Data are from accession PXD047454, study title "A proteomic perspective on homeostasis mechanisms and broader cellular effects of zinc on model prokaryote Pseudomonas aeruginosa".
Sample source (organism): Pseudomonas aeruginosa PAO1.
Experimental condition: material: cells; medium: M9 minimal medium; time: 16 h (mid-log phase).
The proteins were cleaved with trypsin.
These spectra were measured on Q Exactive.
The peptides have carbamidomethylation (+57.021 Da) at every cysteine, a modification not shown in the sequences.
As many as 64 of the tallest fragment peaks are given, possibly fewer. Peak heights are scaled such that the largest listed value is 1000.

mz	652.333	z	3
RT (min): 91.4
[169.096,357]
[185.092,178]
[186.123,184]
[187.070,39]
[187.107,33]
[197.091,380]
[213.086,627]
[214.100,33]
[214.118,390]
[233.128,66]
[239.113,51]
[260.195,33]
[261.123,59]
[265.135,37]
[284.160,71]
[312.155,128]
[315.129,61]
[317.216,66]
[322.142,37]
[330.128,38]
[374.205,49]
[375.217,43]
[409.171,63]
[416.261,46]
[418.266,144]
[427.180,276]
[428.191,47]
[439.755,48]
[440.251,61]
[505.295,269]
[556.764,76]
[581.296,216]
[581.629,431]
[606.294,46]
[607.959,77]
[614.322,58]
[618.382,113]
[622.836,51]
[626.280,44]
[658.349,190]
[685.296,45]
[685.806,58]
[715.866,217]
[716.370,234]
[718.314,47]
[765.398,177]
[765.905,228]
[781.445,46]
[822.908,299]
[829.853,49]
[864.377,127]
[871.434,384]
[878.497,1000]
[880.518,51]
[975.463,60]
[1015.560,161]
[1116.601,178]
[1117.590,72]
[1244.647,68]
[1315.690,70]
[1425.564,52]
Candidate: VNPDVDAQTHPYISTGLK - very strong
PTMs: none; Chemical formula: C86H135N23O29; Source protein: Diaminopimelate decarboxylase (lysA, P19572); Species: Pseudomonas aeruginosa; Measured neutral mass: 1953.977 Da; Order taken from the database: V1-N2, L17-K18
Ions assigned: y8 = 878.497, internal PD = 213.086, y16³⁺ iso1 = 581.629, b2 = 214.118, y16²⁺ = 871.434, b2-NH3 = 197.091, y15²⁺ = 822.908, internal PDVD = 427.180, y5 = 505.295, y13²⁺ iso1 = 716.370, y14²⁺ iso1 = 765.905, y13²⁺ = 715.866, y16³⁺ = 581.296, y12²⁺ = 658.349, a2 = 186.123, y10 = 1116.601, internal PD-CO = 185.092, y14²⁺ = 765.398, y9 = 1015.560, y4 = 418.266, internal PDV = 312.155, y6 = 618.382, y12 = 1315.690, y11 = 1244.647, internal PY-CO = 233.128, y3 = 317.216, b4-NH3 = 409.171, internal DAQ = 315.129, internal PY = 261.123, y11-NH3²⁺ = 614.322, internal TH = 239.113, y11²⁺ = 622.836, internal PYI = 374.205, y8²⁺ = 439.755, y7 = 781.445, internal PDVDAQ = 626.280, internal DA = 187.070, internal DVD = 330.128, y2 = 260.195